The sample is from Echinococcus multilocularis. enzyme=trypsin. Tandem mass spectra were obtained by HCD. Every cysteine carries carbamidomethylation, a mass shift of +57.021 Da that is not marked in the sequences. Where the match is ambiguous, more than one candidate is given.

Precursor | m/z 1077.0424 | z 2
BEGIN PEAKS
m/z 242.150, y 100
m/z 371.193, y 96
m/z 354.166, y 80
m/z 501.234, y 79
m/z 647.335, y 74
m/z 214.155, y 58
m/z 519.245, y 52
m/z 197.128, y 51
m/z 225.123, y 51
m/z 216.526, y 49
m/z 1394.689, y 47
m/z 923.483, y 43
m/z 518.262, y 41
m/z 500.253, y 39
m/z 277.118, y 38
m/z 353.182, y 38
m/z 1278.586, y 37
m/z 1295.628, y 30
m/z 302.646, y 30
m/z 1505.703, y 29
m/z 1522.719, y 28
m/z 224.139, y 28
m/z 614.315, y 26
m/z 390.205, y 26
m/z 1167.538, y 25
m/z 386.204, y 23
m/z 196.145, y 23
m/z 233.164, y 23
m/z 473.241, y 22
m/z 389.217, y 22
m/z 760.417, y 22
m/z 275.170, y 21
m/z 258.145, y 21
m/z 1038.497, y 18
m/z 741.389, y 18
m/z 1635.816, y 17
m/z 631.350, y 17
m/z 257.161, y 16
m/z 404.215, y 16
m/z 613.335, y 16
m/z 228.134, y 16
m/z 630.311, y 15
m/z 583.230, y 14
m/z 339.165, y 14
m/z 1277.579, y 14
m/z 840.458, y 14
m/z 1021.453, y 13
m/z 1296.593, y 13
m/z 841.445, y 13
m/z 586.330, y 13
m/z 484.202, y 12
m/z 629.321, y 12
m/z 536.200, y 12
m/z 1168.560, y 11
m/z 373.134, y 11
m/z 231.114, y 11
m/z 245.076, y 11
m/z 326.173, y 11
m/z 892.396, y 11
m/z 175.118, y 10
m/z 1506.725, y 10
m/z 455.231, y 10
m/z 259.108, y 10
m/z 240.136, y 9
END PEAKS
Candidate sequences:
1. QLEFIQVQEDYIKDEQK: 99%
Modifications: none; Molecular formula: C96H149N23O33; Error: +0.7 ppm; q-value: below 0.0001; From protein: 26S proteasome regulatory subunit 6B (EmuJ_000223000, A0A087W186); Position in protein: 47-63; Precursor neutral mass: 2152.070 Da
Peak annotations: 275.170 -> y2 | 404.215 -> y3 | 519.245 -> y4 | 647.335 -> y5 | 760.417 -> y6 | 923.483 -> y7 | 1038.497 -> y8 | 1167.538 -> y9 | 1295.628 -> y10 | 1394.689 -> y11 | 1522.719 -> y12 | 1635.816 -> y13 | 242.150 -> b2 | 371.193 -> b3 | 518.262 -> b4 | 631.350 -> b5 | 1506.725 -> b12 | 257.161 -> y2-H2O | 258.145 -> y2-NH3 | 386.204 -> y3-H2O | 629.321 -> y5-H2O | 630.311 -> y5-NH3 | 1277.579 -> y10-H2O | 1278.586 -> y10-NH3 | 1505.703 -> y12-NH3 | 224.139 -> b2-H2O | 225.123 -> b2-NH3 | 353.182 -> b3-H2O | 354.166 -> b3-NH3 | 500.253 -> b4-H2O | 501.234 -> b4-NH3 | 613.335 -> b5-H2O | 614.315 -> b5-NH3 | 741.389 -> b6-H2O | 840.458 -> b7-H2O | 841.445 -> b7-NH3 | 214.155 -> a2 | 228.134 -> internal QV | 245.076 -> internal ED | 259.108 -> internal EF-H2O | 277.118 -> internal EF | 373.134 -> internal QED | 389.217 -> internal FIQ | 390.205 -> internal LEF | 536.200 -> internal QEDY